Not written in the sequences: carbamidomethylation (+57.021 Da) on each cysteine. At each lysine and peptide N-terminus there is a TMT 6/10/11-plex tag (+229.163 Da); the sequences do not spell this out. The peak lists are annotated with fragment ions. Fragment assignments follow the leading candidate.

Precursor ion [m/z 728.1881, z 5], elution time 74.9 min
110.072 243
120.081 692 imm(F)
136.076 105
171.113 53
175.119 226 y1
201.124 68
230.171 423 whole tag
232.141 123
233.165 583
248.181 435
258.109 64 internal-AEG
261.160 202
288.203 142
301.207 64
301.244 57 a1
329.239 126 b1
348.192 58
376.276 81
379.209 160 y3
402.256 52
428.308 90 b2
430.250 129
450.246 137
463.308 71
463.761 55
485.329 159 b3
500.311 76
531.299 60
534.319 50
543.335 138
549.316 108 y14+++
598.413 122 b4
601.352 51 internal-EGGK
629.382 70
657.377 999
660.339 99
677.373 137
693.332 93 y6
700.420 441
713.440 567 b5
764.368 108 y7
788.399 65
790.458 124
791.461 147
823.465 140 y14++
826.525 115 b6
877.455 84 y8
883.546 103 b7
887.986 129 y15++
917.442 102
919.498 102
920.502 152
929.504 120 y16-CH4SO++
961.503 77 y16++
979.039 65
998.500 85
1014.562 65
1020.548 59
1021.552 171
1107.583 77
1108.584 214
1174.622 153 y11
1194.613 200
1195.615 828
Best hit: VVGIDLGTTNSCVAVM[Oxidation]EGGKPTVIANAEGFR 98%
Chemical formula: C151[13C]8H264N40[15N]2O50S2 | Calculated mass: 3635.9057 Da | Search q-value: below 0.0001 | Observed mass: 3635.904 Da | Order not fixed by the main ion series: T8-V15, G18-K20, P21-V23, N26-E28, G29-F30

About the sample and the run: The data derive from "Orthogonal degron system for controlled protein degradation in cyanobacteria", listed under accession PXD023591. In terms of species, the sample is from Synechococcus elongatus PCC 7942 = FACHB-805. The study installs and optimizes an orthogonal degron system for inducible, controlled protein degradation in the cyanobacterium Synechococcus elongatus PCC 7942. Proteome-wide effects were assessed by TMT-labelled quantitative proteomics comparing uninduced cultures with cultures induced for 2 h and 4 h, three replicates each, all multiplexed in one run. Recorded for this sample: strain: PCC 7942; method: TMT labelling, nanoLC-MS/MS Q Exactive HF-X, HCD DDA; mixed conditions: uninduced, 2 h induced, 4 h induced degron system (3 replicates each). The peptides result from digestion with trypsin.